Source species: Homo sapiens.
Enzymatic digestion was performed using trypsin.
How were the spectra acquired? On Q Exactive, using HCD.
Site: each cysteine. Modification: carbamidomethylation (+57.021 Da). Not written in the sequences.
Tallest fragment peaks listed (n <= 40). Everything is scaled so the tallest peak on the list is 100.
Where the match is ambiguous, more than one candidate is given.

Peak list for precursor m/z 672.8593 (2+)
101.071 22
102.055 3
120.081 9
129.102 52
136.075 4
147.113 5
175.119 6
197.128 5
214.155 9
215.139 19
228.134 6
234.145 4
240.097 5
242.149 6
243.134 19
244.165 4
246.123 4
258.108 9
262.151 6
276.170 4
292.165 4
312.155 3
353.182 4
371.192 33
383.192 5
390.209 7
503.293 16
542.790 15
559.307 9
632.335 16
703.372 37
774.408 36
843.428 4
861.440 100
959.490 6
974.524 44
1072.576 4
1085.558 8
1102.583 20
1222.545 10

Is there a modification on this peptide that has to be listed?
No, none to report.

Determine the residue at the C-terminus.
R, arginine.

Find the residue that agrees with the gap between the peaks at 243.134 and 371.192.
The separation is 128.058, consistent with glutamine (Q) at residue mass 128.059.

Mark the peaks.
y1 +R = 175.119, y2 +S = 262.151, y3 +Q = 390.209, y4 +L = 503.293, y5 +E = 632.335, y6 +A = 703.372, y7 +A = 774.408, y8 +S = 861.440, y9 +L = 974.524, y10 +Q = 1102.583, b2 +LE = 243.134, b3 +Q = 371.192, y8-H2O = 843.428, y10-NH3 = 1085.558, y10-H2O^2 = 542.790, b3-H2O = 353.182, a2 = 215.139, internal QL-CO = 214.155, internal EQ-H2O = 240.097, internal QL = 242.149, internal EQ = 258.108, immonium Q = 101.071, immonium E = 102.055

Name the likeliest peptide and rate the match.
LEQLSAAELQSR (high, 99%)